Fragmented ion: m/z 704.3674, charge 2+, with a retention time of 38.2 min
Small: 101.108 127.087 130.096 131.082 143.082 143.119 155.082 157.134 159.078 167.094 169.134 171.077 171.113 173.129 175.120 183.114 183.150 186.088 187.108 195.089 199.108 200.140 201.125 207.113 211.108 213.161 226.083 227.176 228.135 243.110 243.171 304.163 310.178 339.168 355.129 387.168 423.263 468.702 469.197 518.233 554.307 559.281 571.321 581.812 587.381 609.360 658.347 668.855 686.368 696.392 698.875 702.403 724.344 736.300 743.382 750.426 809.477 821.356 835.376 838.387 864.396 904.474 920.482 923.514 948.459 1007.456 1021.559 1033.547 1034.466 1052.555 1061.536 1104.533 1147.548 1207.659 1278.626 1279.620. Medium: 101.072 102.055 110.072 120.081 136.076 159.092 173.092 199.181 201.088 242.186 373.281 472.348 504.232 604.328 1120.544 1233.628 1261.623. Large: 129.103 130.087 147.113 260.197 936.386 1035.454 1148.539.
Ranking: {"AEWYRDDVLIK": 0.50, "AEWYRDDVLLK": 0.50}
Mass alone cannot separate the I and L versions.
Precursor neutral mass: 1406.720 Da
Peak identities, taking the likeliest candidate: 101.108 is K immonium, 102.055 is E immonium, 129.103 is y1-H2O, 130.087 is y1-NH3, 136.076 is Y immonium, 147.113 is y1, 159.092 is W immonium, 173.092 is a2, 199.181 is int(LI-CO), 201.088 is b2, 213.161 is int(VL), 227.176 is int(LI), 242.186 is y2-H2O, 243.171 is y2-NH3, 260.197 is y2, 373.281 is y3, 387.168 is b3, 468.702 is b7++, 472.348 is y4, 518.233 is b8++, 587.381 is y5, 604.328 is y9++, 668.855 is y10++, 702.403 is y6, 821.356 is b6, 936.386 is b7, 1007.456 is a8, 1035.454 is b8, 1120.544 is a9, 1148.539 is b9, 1207.659 is y9, 1233.628 is a10, 1261.623 is b10

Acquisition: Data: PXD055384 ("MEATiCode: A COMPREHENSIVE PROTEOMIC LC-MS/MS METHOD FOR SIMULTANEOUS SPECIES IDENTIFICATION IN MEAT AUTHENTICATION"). Conditions of this sample: extract: ammonium bicarbonate protein extract, tryptic digest. Proteins were cut into peptides with trypsin. Fragmentation was carried out by HCD, with Q Exactive as the instrument.